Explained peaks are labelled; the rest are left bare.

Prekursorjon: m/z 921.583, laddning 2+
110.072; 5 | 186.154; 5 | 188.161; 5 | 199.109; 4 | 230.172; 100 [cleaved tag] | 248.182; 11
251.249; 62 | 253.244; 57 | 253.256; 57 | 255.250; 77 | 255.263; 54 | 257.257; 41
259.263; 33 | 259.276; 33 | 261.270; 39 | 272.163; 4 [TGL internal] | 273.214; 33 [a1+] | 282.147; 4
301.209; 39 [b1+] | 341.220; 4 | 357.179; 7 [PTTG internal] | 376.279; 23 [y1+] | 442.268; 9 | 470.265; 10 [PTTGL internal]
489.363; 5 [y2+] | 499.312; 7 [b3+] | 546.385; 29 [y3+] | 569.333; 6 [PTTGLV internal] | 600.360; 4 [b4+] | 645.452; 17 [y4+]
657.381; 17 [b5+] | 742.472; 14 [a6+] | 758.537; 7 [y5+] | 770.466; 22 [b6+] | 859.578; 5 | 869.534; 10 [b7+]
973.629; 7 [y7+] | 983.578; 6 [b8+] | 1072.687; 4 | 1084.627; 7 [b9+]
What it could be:
1) [TMT6plex]-APTTGLVNTLVGLK[TMT6plex]	confident
Modified residues: a TMT 6/10/11-plex tag on the N-terminus and a TMT 6/10/11-plex tag on K14
Molecular formula: C78[13C]8H150N18[15N]2O23
Monoisotopic mass: 1841.1392 Da
Bonds covered: 12 of 13
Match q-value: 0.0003
Species: Mytilus galloprovincialis
Precursor neutral mass: 1841.151 Da
Stretches of unproven order: P2-T3

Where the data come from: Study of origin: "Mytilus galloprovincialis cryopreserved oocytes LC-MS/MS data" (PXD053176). Species of origin: Mytilus galloprovincialis. Proteolytic enzyme: trypsin. Measured on LTQ Orbitrap Elite.